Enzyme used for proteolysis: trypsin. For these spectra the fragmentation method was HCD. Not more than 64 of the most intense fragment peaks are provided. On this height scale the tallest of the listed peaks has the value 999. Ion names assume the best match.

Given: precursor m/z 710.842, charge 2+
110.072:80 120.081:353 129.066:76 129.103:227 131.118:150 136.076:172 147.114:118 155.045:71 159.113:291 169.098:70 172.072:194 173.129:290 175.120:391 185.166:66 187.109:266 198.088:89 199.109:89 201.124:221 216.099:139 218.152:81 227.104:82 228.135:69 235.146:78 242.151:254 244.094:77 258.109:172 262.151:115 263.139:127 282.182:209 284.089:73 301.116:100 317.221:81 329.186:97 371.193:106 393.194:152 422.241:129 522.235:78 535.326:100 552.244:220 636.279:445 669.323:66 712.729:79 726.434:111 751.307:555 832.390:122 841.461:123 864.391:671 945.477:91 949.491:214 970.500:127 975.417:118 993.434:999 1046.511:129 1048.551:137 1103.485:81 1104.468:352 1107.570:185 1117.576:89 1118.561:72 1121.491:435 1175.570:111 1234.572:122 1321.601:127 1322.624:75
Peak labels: a2 = 159.113; b2-18 = 169.098; int(SL-28) = 173.129; y1 = 175.120; b2 = 187.109; int(SL) = 201.124; int(NE-28) = 216.099; int(LQ) = 242.151; int(NE) = 244.094; int(QE) = 258.109; y2 = 262.151; b3-18 = 282.182; int(LQE) = 371.193; y3 = 393.194; y4 = 522.235; y9-18^2+ = 552.244; y5 = 636.279; y6 = 751.307; y7 = 864.391; y8-18 = 975.417; y8 = 993.434; y9-18 = 1103.485; y9-17 = 1104.468; y9 = 1121.491; y10 = 1234.572; y11 = 1321.601
Best hit: VSLQELDNEMSR - near certain, 99%
Mods: none; Elemental formula: C57H97N17O23S; Monoisotopic mass: 1419.6664 Da; Intensity explained: 61%; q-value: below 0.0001